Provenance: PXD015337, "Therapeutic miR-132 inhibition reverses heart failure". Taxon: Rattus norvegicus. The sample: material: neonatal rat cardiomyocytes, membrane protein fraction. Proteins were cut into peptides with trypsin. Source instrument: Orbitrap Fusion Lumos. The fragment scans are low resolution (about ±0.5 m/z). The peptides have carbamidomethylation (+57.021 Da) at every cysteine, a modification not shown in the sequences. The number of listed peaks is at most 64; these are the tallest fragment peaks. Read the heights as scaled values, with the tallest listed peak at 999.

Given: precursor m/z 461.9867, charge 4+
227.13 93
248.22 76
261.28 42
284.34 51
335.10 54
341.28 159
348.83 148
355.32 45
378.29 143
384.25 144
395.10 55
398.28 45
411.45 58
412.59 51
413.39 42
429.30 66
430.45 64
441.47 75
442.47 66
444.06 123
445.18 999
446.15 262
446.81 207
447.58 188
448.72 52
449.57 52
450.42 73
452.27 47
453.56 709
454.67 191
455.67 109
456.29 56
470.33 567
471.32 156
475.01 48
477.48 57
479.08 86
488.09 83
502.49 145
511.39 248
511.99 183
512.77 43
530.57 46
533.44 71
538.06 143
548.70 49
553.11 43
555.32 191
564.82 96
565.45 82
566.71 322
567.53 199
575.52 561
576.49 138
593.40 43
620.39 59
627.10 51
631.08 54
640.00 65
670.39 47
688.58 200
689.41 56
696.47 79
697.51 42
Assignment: RALEPEQEAGHHIETK
Posterior probability: 99%
Other candidates: none
Chemical formula: C78H125N25O27; Share of listed intensity explained: 31%; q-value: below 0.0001; Observed mass: 1843.918 Da
Peaks accounted for:
248.22,y2
446.81,y8(2+)
511.39,y9(2+)
575.52,y10(2+)
384.25,y10(3+)
688.58,y12(2+)
341.28,b3
470.33,b4
696.47,b6
348.83,b6(2+)
502.49,y13(3+) or y9-18(2+)
471.32,b4+i
697.51,b6+i